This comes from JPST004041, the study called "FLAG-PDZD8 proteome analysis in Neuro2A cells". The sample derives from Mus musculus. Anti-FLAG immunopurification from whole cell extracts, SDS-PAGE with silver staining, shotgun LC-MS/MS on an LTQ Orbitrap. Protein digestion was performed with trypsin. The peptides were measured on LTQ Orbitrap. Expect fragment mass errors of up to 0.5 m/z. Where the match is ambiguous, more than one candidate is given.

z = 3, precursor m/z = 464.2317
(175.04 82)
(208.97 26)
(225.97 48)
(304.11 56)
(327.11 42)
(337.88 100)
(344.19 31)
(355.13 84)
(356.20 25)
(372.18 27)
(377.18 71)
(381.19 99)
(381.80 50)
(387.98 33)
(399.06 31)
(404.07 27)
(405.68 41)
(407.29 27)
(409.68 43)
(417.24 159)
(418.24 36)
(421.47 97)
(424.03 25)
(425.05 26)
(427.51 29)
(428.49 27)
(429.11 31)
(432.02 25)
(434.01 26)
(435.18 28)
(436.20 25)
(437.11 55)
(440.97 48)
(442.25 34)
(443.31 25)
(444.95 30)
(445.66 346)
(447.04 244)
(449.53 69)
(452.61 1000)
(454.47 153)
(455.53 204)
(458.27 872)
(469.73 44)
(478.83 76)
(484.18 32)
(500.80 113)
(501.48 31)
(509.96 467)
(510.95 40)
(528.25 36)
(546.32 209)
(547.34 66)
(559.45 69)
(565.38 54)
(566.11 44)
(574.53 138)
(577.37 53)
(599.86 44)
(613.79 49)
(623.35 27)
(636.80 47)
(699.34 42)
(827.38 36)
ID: ENEEKSKELER (99%)
Elemental formula: C56H95N17O24 | Intensity explained: 47% | Bond coverage: 10 of 10 | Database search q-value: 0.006 | Measured neutral mass: 1389.673 Da
Peaks accounted for: 175.04 (y1) | 304.11 (y2) | 417.24 (y3) | 546.32 (y4) | 337.88 (y5^2) | 381.19 (y6^2) | 445.66 (y7^2) | 509.96 (y8^2) | 574.53 (y9^2) | 421.47 (y10^3) | 500.80 (y8-18^2) | 355.13 (b3-18) | 484.18 (b4-18) | 458.27 (precursor-18^3) | 356.20 (b3-18 13C) | 418.24 (y3 13C) | 547.34 (y4 13C)